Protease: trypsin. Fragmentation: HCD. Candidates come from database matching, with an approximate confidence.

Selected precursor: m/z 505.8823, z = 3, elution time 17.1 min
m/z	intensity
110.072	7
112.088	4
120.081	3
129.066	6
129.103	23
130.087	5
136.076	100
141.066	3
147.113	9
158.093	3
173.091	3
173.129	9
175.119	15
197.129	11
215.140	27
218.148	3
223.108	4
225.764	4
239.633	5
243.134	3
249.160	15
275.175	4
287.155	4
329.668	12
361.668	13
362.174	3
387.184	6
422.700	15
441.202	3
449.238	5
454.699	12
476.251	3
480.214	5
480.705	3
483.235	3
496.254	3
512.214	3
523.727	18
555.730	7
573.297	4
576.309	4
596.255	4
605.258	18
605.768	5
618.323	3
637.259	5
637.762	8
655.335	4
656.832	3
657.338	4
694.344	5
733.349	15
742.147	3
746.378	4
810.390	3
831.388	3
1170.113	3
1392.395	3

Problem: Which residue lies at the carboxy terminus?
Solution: Arginine (R)

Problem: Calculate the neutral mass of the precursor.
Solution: 1514.625 Da = 3 × (m/z − 1.00728).

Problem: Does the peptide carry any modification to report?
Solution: Yes. What should be reported: oxidation on M10.

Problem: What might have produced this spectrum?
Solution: EIYSDADEDM(ox)RR
Assignment confidence: confident

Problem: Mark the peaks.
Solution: [(112.088, "imm(R-NH3)"), (136.076, "imm(Y)"), (158.093, "y1-NH3+"), (175.119, "y1+"), (215.140, "a2+"), (239.633, "y3++"), (243.134, "b2+"), (329.668, "y5-CH4SO++"), (361.668, "y5++"), (422.700, "y7-CH4SO++"), (454.699, "y7++"), (480.214, "y8-CH4SO++"), (512.214, "y8++"), (523.727, "y9-CH4SO++"), (555.730, "y9++"), (605.258, "y10-CH4SO++"), (637.259, "y10++")]

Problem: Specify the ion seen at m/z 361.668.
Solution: The ion y5++ accounts for m/z 361.668: the last 5 residues (EDMRR), charge 2+.

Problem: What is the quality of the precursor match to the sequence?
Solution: The calculated m/z is 505.8842, so the error is -3.7 ppm.

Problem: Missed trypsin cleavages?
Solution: missed=1; after R11.

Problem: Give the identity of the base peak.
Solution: Identity of m/z 136.076: imm(Y) - the immonium ion of tyrosine.